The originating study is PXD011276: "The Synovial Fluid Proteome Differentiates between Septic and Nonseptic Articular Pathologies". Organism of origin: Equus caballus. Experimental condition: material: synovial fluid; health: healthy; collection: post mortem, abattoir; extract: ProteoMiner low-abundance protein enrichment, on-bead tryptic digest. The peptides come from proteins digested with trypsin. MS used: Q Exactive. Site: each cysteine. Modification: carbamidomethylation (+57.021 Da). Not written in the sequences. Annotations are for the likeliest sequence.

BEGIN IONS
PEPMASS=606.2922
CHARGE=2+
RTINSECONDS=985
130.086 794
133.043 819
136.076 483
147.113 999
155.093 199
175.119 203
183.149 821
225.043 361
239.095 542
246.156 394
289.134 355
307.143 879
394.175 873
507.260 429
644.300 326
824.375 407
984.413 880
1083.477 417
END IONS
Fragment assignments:
ion	m/z
y_1	147.113
y_2	307.143
y_3	394.175
y_4	507.260
y_7	824.375
y_8	984.413
y_9	1083.477
y_1-NH3	130.086
y_2-H2O	289.134
immonium C(cam)	133.043
Candidates, best first:
1) KVCTSELSCK (99%)
Formula: C48H86N14O18S2 | Monoisotopic mass: 1210.5686 Da | Mass error: +1.0 ppm | Matched intensity: 67% | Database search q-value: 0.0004 | Taxon: Equus caballus | Observed mass: 1210.570 Da | Order not shown by the fragments: T4-E6